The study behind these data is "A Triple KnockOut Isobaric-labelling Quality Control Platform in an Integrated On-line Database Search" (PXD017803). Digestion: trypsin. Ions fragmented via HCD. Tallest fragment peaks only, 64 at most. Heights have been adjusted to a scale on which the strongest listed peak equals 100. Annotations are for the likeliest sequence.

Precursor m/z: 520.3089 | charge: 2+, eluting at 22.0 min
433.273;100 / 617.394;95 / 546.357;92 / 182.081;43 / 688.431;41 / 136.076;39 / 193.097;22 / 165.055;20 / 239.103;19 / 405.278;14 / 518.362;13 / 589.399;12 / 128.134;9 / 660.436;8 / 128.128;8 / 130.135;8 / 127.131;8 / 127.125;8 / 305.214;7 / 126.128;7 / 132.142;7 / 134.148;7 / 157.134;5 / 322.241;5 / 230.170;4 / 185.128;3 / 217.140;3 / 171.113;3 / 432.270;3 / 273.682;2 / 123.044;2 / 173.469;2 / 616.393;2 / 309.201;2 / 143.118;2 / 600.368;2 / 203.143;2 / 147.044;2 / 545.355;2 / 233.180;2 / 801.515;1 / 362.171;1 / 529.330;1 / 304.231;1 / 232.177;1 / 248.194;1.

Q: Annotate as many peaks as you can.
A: 182.081 y1 +Y, 239.103 y2 +G, 433.273 b1 +[iTRAQ8plex]-Q, 546.357 b2 +L, 617.394 b3 +A, 688.431 b4 +A, 801.515 b5 +L, 529.330 b2-NH3, 600.368 b3-NH3, 405.278 a1, 518.362 a2, 589.399 a3, 660.436 a4, 143.118 internal LG-CO, 157.134 internal LA-CO, 171.113 internal LG, 185.128 internal LA, 136.076 imm Y, 305.214 tag ion

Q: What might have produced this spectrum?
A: [iTRAQ8plex]-QLAALGY [near certain, 99%]